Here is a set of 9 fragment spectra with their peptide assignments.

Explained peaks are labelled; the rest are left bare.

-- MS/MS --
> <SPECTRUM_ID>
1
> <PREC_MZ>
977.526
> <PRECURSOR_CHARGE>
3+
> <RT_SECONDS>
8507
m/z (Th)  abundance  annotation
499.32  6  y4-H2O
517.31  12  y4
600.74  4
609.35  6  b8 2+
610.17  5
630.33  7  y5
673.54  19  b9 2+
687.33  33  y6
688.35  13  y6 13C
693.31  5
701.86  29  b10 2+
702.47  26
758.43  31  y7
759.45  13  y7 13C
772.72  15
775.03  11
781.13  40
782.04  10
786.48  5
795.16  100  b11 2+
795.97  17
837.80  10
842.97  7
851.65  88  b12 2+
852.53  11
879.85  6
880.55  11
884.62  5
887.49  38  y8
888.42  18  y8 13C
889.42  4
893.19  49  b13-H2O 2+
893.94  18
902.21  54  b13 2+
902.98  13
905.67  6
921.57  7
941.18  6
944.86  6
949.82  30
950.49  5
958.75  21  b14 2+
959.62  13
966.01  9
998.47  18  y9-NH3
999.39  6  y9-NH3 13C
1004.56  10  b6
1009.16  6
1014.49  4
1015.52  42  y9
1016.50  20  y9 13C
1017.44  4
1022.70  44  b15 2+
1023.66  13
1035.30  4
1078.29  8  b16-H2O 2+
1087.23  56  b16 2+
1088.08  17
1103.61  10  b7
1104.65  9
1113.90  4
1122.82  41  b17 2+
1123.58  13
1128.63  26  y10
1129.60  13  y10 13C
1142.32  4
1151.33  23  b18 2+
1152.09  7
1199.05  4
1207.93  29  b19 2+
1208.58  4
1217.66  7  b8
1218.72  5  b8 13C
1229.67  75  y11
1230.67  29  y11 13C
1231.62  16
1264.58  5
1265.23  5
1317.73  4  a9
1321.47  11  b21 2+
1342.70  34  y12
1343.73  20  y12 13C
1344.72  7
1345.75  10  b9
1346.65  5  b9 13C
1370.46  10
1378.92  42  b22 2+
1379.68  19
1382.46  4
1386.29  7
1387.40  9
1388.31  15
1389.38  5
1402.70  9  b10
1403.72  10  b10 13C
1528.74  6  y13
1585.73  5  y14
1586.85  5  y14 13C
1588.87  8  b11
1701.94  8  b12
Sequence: [+304.2071]-RVEESVVNQGWITLQEAGINLDR, probability 0.99
Calculated mass: 2929.5582 Da
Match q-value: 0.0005
Protein's organism: Escherichia coli
Observed mass: 2929.556 Da
Order not fixed by the main ion series: R1-V6, N20-L21

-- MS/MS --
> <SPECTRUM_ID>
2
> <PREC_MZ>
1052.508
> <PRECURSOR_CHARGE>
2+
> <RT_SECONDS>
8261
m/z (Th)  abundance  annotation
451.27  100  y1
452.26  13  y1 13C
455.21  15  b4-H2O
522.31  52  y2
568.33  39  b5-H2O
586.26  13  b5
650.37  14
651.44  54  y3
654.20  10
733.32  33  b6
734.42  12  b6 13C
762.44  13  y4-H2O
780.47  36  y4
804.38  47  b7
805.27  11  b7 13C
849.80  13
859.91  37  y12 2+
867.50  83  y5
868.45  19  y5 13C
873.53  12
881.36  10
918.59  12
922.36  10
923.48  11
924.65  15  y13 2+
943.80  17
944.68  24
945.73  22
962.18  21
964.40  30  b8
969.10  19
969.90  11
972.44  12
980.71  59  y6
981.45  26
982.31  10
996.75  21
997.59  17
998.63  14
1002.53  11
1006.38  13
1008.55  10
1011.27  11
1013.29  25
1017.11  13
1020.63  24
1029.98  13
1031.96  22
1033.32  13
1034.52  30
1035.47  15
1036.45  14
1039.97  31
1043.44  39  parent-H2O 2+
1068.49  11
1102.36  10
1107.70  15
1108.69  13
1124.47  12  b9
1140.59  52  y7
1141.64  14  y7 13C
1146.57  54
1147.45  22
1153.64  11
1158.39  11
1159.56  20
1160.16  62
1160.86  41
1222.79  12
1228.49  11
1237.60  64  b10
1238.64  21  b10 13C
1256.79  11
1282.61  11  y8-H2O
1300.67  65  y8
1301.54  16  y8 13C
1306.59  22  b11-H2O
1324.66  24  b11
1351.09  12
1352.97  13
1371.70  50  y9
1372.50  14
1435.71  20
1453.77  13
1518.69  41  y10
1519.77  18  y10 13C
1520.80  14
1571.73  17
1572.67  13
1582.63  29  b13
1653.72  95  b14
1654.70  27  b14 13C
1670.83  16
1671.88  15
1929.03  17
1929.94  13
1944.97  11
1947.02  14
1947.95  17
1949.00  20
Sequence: [+42.0106]-TLESIM[+15.9949]AC[+57.0215]C[+57.0215]LSEEAK[+304.2071], probability 0.99
Calculated mass: 2102.9859 Da
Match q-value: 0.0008
Protein's organism: Homo sapiens
Observed mass: 2103.001 Da
Order not fixed by the main ion series: T1-L2, S4-I5

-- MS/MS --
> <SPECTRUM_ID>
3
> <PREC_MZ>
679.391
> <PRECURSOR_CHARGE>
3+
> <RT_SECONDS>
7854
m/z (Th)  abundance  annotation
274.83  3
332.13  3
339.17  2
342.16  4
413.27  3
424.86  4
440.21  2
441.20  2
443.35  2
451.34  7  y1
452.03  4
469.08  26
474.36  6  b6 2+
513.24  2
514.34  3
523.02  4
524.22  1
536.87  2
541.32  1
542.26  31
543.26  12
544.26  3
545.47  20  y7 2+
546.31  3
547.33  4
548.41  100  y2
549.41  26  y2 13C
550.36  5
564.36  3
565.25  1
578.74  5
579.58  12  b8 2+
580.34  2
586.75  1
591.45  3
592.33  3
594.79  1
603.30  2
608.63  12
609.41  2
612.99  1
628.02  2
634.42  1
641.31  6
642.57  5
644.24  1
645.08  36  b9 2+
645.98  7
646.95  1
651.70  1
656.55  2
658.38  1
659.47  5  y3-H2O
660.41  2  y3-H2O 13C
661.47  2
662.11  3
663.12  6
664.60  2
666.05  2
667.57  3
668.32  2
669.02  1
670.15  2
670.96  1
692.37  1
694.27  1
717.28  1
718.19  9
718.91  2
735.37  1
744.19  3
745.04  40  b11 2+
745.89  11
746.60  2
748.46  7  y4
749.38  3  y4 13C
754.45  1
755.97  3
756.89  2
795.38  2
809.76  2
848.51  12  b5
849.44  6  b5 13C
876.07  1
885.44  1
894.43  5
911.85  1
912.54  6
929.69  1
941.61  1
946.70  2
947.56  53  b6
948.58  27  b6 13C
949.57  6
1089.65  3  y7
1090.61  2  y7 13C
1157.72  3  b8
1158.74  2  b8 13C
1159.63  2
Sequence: [+304.2071]-AEETIVPLMAEPK[+304.2071], probability 0.99
Calculated mass: 2035.1521 Da
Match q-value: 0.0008
Protein's organism: Homo sapiens
Observed mass: 2035.151 Da
Order not fixed by the main ion series: A1-I5, P7-L8, A10-E11

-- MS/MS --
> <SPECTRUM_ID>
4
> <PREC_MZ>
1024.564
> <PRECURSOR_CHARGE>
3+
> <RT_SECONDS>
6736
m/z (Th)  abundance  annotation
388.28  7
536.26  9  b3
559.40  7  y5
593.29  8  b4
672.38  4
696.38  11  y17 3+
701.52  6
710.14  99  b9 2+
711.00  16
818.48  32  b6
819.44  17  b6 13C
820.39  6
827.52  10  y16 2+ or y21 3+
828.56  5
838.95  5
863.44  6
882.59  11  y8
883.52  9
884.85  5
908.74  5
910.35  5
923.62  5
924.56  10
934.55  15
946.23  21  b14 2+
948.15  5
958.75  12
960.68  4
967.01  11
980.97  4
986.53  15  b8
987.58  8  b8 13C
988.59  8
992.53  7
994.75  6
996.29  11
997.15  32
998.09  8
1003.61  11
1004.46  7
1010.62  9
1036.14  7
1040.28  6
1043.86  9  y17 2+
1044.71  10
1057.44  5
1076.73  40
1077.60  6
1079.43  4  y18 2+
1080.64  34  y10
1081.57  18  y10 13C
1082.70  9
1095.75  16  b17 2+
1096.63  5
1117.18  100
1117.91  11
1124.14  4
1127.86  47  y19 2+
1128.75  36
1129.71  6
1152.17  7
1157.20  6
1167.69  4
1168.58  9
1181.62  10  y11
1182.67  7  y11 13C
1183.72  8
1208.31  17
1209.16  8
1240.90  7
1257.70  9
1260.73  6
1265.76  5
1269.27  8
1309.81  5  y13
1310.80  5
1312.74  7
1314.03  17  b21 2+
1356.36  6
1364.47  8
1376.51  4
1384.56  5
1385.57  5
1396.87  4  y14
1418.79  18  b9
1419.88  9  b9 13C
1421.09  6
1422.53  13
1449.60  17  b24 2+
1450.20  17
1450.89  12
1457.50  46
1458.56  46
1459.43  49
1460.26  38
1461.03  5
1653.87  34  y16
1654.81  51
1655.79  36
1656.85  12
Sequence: [+304.2071]-GSSGPQPAK[+304.2071]PC[+57.0215]SGATPTPLLLVGDR, probability 0.99
Calculated mass: 3070.6730 Da
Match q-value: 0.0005
Protein's organism: Homo sapiens
Observed mass: 3070.670 Da
Order not fixed by the main ion series: G1-S3, P5-Q6, P10-C11, G13-A14, P16-T17, P18-L20, V22-D24

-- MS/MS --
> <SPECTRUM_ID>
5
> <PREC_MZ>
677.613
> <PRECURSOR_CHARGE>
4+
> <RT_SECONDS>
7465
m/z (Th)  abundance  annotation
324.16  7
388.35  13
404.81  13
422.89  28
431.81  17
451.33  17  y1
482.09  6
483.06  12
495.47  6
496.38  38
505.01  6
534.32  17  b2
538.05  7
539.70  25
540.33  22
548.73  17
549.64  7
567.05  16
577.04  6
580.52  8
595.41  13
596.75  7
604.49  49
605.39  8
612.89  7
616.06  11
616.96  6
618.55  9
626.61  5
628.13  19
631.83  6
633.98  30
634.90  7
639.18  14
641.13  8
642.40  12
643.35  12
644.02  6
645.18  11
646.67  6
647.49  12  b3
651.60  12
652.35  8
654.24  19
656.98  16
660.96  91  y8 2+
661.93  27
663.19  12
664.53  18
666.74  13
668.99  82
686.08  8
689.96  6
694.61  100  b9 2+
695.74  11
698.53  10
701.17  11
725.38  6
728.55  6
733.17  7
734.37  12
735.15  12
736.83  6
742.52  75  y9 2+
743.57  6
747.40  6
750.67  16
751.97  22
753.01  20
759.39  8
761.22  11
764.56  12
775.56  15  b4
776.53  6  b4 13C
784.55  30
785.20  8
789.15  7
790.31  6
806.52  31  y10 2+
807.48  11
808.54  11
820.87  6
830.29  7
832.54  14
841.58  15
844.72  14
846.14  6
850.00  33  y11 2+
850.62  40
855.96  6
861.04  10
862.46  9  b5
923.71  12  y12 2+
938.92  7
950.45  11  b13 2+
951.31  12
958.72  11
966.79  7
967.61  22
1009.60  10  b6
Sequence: [+304.2071]-TQLQSFSQYIENRPEMK[+304.2071], probability 0.99
Calculated mass: 2706.4296 Da
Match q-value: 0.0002
Protein's organism: Homo sapiens
Observed mass: 2706.423 Da
Order not fixed by the main ion series: T1-Q2, I10-R13, P14-M16

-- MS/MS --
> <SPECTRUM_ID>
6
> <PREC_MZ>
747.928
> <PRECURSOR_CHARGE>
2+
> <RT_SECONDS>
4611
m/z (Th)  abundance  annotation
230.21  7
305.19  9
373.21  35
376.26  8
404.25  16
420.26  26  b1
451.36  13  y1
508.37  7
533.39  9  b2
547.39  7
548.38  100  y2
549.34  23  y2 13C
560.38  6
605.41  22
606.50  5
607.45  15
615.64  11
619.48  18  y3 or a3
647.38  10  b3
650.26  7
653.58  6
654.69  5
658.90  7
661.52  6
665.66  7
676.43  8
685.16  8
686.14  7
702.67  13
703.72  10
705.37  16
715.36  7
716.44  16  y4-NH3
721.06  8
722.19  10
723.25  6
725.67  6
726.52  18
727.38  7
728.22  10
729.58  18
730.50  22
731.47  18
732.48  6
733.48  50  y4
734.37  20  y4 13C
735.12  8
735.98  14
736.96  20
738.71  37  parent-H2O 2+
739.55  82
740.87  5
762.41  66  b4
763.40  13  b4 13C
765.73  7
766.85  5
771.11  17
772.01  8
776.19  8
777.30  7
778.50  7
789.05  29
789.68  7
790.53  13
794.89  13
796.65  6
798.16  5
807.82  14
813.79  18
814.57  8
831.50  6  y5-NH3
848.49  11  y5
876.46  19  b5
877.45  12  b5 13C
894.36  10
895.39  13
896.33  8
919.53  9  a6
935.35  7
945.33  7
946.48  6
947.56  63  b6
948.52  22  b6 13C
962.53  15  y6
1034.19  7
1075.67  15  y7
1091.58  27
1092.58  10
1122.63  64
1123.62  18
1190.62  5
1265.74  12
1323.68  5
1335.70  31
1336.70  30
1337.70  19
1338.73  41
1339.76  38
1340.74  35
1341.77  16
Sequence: [+304.2071]-DINDNAPK[+304.2071], probability 0.99
Calculated mass: 1493.8335 Da
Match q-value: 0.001
Observed mass: 1493.841 Da
Order not fixed by the main ion series: none

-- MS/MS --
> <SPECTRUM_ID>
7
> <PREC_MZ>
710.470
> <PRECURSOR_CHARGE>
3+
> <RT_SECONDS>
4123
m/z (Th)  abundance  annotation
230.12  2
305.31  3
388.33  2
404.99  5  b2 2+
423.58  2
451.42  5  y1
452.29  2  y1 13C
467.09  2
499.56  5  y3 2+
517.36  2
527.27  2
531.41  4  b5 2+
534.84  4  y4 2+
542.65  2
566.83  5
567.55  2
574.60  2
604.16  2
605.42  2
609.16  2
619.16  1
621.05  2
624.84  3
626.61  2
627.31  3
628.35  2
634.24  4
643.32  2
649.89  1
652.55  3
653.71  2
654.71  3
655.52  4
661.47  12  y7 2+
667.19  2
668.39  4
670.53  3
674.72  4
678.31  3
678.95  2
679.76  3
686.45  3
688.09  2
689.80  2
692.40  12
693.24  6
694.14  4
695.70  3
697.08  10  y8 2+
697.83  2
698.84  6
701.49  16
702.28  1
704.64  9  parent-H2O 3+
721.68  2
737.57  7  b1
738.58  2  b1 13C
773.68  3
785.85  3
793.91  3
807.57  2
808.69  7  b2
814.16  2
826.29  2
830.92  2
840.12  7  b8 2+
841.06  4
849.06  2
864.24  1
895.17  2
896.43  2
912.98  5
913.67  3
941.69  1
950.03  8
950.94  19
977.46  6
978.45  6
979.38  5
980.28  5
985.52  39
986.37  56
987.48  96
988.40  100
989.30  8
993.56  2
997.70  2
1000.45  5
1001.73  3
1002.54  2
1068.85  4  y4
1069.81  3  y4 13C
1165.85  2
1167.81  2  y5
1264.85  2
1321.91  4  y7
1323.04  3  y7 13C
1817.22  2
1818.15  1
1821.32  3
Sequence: [+304.2071]-K[+304.2071]APGVANK[+304.2071]K[+304.2071], probability 0.90
Calculated mass: 2128.3838 Da
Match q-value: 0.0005
Protein's organism: Homo sapiens
Observed mass: 2128.388 Da
Order not fixed by the main ion series: P3-G4, N7-K8

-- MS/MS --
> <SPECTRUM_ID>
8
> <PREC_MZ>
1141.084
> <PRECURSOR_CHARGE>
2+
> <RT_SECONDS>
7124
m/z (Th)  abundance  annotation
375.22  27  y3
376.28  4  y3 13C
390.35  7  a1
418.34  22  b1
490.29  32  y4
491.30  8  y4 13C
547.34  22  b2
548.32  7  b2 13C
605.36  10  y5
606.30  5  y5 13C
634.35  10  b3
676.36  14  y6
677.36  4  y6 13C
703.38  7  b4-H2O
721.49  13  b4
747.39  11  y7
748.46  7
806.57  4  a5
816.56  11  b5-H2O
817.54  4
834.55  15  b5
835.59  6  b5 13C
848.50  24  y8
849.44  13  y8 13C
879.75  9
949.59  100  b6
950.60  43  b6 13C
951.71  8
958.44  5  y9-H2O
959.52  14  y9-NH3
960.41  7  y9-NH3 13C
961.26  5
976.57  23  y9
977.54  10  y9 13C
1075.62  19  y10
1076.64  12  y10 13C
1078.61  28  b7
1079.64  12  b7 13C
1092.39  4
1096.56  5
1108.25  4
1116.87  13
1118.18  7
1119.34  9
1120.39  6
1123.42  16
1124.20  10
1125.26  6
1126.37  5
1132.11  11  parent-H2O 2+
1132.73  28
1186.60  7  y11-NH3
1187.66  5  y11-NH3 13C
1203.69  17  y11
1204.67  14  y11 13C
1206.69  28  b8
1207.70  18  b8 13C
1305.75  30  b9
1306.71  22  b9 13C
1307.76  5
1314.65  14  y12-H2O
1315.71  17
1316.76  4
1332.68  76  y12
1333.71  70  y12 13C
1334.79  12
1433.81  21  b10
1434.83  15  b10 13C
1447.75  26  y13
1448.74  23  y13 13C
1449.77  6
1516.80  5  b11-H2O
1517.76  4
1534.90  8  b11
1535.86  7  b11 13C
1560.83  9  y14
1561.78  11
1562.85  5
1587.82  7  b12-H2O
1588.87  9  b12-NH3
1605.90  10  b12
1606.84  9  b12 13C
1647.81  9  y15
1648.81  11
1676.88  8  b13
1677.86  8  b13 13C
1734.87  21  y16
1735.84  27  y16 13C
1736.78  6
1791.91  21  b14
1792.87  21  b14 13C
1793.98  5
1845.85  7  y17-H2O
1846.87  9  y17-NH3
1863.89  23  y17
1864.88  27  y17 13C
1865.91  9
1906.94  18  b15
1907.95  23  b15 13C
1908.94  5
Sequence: [+304.2071]-IESSIDEQVQTAADDSLR, probability 0.99
Calculated mass: 2280.1406 Da
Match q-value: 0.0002
Protein's organism: Homo sapiens
Observed mass: 2280.153 Da
Order not fixed by the main ion series: S16-R18

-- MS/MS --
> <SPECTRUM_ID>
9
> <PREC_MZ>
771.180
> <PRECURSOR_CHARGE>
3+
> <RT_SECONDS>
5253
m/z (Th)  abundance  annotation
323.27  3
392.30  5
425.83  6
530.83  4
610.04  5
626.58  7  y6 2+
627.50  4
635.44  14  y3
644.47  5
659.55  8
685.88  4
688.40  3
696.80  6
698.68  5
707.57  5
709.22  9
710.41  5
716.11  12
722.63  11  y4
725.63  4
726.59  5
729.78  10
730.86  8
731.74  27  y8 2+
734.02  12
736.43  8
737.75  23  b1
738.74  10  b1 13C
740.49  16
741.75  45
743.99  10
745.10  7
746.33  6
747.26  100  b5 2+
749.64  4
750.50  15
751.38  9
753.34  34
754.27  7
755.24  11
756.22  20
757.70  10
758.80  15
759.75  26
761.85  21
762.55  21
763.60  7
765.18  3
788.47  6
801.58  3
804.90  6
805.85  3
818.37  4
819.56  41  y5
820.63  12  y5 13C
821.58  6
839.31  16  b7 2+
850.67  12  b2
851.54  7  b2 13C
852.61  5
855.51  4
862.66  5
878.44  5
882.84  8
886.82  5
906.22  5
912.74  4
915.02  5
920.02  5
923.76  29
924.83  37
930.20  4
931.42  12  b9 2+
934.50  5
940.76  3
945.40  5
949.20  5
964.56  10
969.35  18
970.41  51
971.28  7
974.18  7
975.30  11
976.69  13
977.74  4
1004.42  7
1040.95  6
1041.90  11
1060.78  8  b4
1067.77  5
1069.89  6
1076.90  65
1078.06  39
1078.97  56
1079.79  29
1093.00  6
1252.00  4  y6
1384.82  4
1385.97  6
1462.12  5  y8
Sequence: [+304.2071]-K[+304.2071]IPLK[+304.2071]PSPSK[+304.2071], probability 0.99
Calculated mass: 2310.5145 Da
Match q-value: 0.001
Observed mass: 2310.518 Da
Order not fixed by the main ion series: P3-L4, P8-S9

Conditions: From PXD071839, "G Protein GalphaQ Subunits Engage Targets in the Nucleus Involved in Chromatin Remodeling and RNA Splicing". The sample material stems from Homo sapiens. Sample details: strain: HEK293A; material: cells; extract: streptavidin pulldown of biotinylated proteins; multiplexed conditions: Galphaq(Q209L)-TurboID, Galphaq(wild type)-TurboID, TurboID-CaaX control. Protein cleavage by trypsin. Mass spectrometer Orbitrap Fusion, fragmentation CID. Fragment masses are of low resolution, good to about 0.5 m/z.